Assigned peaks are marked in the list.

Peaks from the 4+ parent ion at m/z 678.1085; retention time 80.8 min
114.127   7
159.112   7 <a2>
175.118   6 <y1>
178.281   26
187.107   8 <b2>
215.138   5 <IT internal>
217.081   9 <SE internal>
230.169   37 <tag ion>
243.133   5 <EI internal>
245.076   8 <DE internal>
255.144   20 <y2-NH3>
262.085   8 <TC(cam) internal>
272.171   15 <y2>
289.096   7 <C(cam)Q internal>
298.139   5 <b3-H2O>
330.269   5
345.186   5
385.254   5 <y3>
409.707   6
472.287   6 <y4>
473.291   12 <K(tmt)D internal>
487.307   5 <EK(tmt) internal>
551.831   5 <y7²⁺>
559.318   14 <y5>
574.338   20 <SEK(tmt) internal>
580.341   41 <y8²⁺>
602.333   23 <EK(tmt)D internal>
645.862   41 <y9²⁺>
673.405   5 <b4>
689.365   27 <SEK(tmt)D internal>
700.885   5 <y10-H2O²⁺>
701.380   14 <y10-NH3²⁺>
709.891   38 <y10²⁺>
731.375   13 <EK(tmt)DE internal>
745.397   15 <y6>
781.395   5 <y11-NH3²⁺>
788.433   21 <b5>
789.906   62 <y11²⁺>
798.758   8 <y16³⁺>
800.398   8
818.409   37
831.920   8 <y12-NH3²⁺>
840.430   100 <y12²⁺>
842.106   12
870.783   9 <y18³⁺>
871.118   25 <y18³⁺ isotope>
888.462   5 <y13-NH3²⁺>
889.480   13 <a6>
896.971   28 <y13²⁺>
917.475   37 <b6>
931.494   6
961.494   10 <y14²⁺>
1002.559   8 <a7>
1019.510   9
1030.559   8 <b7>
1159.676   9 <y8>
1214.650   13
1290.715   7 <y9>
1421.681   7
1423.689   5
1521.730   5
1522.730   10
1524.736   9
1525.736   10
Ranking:
- VSEK(tmt)DEITC(cam)QMGK(tmt)WSSLPR (confidence 99%)
PTMs: a TMT 6/10/11-plex tag on K4, carbamidomethylation on C9 and a TMT 6/10/11-plex tag on K13
Calculated monoisotopic mass: 2708.4032 Da
Cleavages seen: 18 of 18
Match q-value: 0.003
Protein match: Complement factor H (CFH, A0A8C0S2A6)
Stretches of unproven order: none

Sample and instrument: Species in the dataset: Canis lupus familiaris and Angiostrongylus vasorum. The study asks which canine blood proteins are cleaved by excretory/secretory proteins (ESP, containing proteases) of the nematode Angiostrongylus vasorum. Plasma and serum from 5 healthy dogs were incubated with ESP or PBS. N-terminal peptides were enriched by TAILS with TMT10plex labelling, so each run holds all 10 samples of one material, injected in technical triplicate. The sample: material: serum; health: healthy; tmt channels: Angiostrongylus vasorum ESP-treated and PBS control, 5 dogs each; extract: post-polymer N-terminal peptides (TAILS). enzyme=trypsin. Note that the data were acquired on Orbitrap Fusion Lumos with HCD fragmentation.